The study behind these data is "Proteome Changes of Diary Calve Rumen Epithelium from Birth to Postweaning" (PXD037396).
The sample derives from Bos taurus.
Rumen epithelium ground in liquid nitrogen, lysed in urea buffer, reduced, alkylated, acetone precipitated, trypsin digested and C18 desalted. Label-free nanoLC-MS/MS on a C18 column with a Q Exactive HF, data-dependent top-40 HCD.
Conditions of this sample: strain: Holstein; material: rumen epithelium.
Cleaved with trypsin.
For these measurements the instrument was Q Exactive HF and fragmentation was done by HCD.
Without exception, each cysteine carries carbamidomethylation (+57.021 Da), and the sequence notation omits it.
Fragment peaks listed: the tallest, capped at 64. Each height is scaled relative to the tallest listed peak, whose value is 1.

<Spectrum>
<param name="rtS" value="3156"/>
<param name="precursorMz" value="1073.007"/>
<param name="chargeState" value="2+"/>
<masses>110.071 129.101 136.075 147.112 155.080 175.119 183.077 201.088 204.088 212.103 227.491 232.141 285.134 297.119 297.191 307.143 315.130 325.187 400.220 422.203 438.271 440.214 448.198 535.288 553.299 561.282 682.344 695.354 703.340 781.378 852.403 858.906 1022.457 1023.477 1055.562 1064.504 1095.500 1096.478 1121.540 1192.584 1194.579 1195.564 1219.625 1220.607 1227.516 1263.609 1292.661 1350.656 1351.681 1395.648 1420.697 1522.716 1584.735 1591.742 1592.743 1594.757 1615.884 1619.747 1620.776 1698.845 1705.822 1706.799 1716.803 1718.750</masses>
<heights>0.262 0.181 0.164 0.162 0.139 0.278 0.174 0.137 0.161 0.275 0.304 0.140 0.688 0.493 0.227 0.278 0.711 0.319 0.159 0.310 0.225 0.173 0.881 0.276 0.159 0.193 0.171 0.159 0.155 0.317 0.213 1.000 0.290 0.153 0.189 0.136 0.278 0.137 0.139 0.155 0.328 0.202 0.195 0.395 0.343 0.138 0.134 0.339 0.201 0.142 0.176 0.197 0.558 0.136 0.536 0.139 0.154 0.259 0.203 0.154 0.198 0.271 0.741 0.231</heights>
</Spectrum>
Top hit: EANIPPGAMAAVGLTWEECK isolated at M+1
P(correct): 90%
Next best: n/a
Molecular formula: C93H146N24O30S2
Calculated monoisotopic mass: 2143.0078 Da
Cleavages seen: 12 of 19
Precursor neutral mass: 2143.999 Da (M+1 peak)
Order not fixed by the main ion series: E1-A2, G7-M9, G13-L14, T15-E18
Identified fragments:
147.112 y1+
307.143 y2+
1022.457 y8+
1121.540 y9+
1192.584 y10+
1263.609 y11+
1522.716 y14+
1619.747 y15+
1716.803 y16+
858.906 y16++
201.088 b2+
315.130 b3+
1023.477 b11+
1292.661 b14+
129.101 y1-H2O+
183.077 b2-H2O+
297.119 b3-H2O+
325.187 NIP internal